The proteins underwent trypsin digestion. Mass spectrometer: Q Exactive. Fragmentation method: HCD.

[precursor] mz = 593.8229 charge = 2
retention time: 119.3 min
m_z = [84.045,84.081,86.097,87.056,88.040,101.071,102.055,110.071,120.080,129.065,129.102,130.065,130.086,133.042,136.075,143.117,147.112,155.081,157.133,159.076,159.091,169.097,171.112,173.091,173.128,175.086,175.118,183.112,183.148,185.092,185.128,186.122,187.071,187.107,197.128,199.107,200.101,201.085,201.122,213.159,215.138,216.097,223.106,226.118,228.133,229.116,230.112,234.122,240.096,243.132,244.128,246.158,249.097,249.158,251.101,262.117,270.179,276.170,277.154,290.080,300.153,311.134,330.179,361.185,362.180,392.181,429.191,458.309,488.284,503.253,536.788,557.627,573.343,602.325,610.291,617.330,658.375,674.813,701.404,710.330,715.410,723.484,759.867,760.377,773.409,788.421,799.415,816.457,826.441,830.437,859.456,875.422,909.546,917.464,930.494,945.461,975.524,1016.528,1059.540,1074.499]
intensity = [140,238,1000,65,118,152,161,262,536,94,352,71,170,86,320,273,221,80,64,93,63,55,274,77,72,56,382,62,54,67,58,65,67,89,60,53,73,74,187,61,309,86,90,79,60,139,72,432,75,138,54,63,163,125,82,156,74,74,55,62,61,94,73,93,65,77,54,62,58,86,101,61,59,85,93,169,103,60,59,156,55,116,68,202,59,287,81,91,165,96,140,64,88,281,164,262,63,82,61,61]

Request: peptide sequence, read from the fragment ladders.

With a charge of 2+, the precursor at m/z 593.8229 amounts to 1185.631 Da as a neutral molecule.

y series from the C-terminal end, starting value H2O + H+ (19.018):
y1 175.118: +156.100 = R
y2 246.158: +71.040 = A
y4 458.309: +212.151 = perhaps L/I + V (order unknown)
y5 573.343: +115.034 = D
y6 701.404: +128.061 = Q
y7 788.421: +87.017 = S
y8 917.464: +129.043 = E
y9 1016.528: +99.064 = V
Gap from the last y ion to MH+: 170.11 = perhaps A + V, or G + L/I (order unknown)

b series read N-terminus first; origin at a proton (1.007):
b2 171.112: +170.105 = perhaps A + V, or G + L/I (order unknown)
b3 270.179: +99.067 = V

Reading, N- to C-terminus: {170.105}VESQD{212.151}AR (unresolved stretches are given as masses).

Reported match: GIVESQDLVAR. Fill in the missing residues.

The gap of 170.105 is GI, calculated 170.106.
The gap of 212.151 is LV, calculated 212.152.
Calculated mass 1185.635 Da; observed 1185.631 Da.

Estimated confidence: near certain, 99%
Annotated peaks: 175.118 y1, 246.158 y2, 458.309 y4, 573.343 y5, 701.404 y6, 788.421 y7, 917.464 y8, 1016.528 y9, 171.112 b2, 270.179 b3, 143.117 a2, 84.045 imm. E-H2O, 86.097 imm. L/I, 88.040 imm. D, 101.071 imm. Q, 102.055 imm. E